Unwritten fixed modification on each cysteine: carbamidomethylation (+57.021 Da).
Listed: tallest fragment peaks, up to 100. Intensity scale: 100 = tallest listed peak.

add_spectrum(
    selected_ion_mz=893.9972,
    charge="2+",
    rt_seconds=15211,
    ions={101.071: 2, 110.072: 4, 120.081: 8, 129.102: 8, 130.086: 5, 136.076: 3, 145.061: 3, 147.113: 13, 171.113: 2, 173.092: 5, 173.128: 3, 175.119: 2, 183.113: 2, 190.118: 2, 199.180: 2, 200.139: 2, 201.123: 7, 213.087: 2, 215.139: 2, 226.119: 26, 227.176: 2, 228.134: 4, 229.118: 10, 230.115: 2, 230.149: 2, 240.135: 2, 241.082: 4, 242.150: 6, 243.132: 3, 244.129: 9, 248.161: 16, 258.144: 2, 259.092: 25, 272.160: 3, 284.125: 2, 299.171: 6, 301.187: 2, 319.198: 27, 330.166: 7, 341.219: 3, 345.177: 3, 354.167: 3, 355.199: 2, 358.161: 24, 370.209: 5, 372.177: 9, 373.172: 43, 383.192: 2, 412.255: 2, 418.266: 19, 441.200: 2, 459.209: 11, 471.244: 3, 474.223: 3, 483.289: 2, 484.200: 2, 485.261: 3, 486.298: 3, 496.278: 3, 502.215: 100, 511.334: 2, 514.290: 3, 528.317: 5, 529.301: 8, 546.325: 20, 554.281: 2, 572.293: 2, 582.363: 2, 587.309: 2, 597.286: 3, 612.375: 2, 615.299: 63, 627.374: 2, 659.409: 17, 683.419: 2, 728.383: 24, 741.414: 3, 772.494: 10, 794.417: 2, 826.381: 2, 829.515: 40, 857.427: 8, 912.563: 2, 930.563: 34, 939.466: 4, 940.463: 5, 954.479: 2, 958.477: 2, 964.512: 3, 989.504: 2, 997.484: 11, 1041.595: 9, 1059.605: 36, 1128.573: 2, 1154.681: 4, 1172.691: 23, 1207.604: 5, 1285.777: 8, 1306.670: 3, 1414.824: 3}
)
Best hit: (carb)-TVEELLETGLIQVATK - very strong, 99%
Chemical formula: C78H135N19O28
Share of listed intensity explained: 86%
Bonds covered: 15 of 15
Neutral mass: 1785.980 Da
Order not fixed by the main ion series: none
Fragment matches: 101.07 -> imm(Q), 129.10 -> y1-H2O+, 130.09 -> y1-NH3+, 145.06 -> b1+, 147.11 -> y1+, 171.11 -> internal GL, 173.09 -> internal AT, 199.18 -> internal LL-CO, 200.14 -> internal QV-CO, 201.12 -> internal VE-CO, 215.14 -> internal EL-CO, 226.12 -> b2-H2O+, 227.18 -> internal LL, 228.13 -> internal QV, 229.12 -> internal VE, 230.15 -> y2-H2O+, 241.08 -> internal EE-H2O, 242.15 -> internal IQ, 243.13 -> internal EL, 244.13 -> b2+, 248.16 -> y2+, 259.09 -> internal EE, 272.16 -> internal TGL, 299.17 -> internal QVA, 301.19 -> y3-H2O+, 319.20 -> y3+, 341.22 -> internal IQV, 345.18 -> a3+, 354.17 -> internal EEL-H2O, 358.16 -> internal VEE, 372.18 -> internal EEL, 373.17 -> b3+, 412.26 -> internal GLIQ, 418.27 -> y4+, 471.24 -> internal VEEL, 474.22 -> a4+, 484.20 -> b4-H2O+, 485.26 -> internal EELL, 502.22 -> b4+, 528.32 -> y5-H2O+, 529.30 -> y5-NH3+, 546.33 -> y5+, 597.29 -> b5-H2O+, 615.30 -> b5+, 659.41 -> y6+, 728.38 -> b6+, 772.49 -> y7+, 829.52 -> y8+, 857.43 -> b7+, 930.56 -> y9+, 940.46 -> b8-H2O+, 958.48 -> b8+, 997.48 -> b9-H2O+, 1041.60 -> y10-H2O+, 1059.61 -> y10+, 1128.57 -> b10+, 1154.68 -> y11-H2O+, 1172.69 -> y11+, 1285.78 -> y12+, 1414.82 -> y13+

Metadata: The biological source of the sample is Homo sapiens. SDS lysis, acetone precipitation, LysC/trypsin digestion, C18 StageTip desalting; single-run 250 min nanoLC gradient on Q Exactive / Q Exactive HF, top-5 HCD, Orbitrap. Recorded for this sample: material: cell line; strain: SNU119. The protease used was trypsin. Ions fragmented via HCD.